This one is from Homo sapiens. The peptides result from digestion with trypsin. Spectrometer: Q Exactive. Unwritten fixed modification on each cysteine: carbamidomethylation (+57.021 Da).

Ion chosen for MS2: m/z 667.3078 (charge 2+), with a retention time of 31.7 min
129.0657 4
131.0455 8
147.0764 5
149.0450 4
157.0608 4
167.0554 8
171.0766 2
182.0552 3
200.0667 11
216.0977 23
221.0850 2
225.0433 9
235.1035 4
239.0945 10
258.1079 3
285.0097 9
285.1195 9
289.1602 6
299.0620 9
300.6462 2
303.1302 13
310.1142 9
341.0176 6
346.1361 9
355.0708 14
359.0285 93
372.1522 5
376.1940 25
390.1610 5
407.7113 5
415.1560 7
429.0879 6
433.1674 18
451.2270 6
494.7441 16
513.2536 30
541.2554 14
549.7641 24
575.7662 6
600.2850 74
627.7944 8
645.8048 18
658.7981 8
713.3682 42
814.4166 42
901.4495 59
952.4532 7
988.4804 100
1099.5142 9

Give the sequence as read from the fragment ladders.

In neutral form, the 2+ precursor at m/z 667.3078 has a mass of 1332.601 Da.

y fragments, read from the C-terminus, starting with one water and one proton (19.018):
y2 289.1602: +270.1424 = maybe N + R; order not shown
y3 376.1940: +87.0338 = S
y4 513.2536: +137.0596 = H
y5 600.2850: +87.0314 = S
y6 713.3682: +113.0832 = L/I
y7 814.4166: +101.0484 = T
y8 901.4495: +87.0329 = S
y9 988.4804: +87.0309 = S
Going from the last y ion to the whole peptide (MH+): 345.13 = a gap (residues unknown)

From the N-terminus, the b series, with one proton (1.007) as its origin:
b1 131.0455: +130.0382 = S with the terminal +43.01
b3 346.1361: +215.0906 = maybe N + T, or Q + S; order not shown
b4 433.1674: +87.0313 = S

From these steps alone: [+43.0058]-S<215.0906>SSTLSHS<270.1424>. L is written for L/I.

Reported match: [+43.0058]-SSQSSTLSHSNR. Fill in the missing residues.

- SQ: calculated 215.091, observed 215.0906
- NR: calculated 270.144, observed 270.1424
Peptide mass: 1332.602 Da (calculated).

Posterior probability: 0.90
Peak labels:
| m/z | ion |
|---|---|
| 289.1602 | y2 |
| 376.1940 | y3 |
| 513.2536 | y4 |
| 600.2850 | y5 |
| 713.3682 | y6 |
| 814.4166 | y7 |
| 407.7113 | y7++ |
| 901.4495 | y8 |
| 451.2270 | y8++ |
| 988.4804 | y9 |
| 494.7441 | y9++ |
| 131.0455 | b1 |
| 346.1361 | b3 |
| 433.1674 | b4 |
| 1099.5142 | y10-NH3 |
| 549.7641 | y10-H2O++ |
| 200.0667 | b2-H2O |
| 415.1560 | b4-H2O |
| 658.7981 | p-NH3++ |
| 216.0977 | internal SQ |
| 285.1195 | internal SQS-H2O |
| 303.1302 | internal SQS |
| 390.1610 | internal SQSS |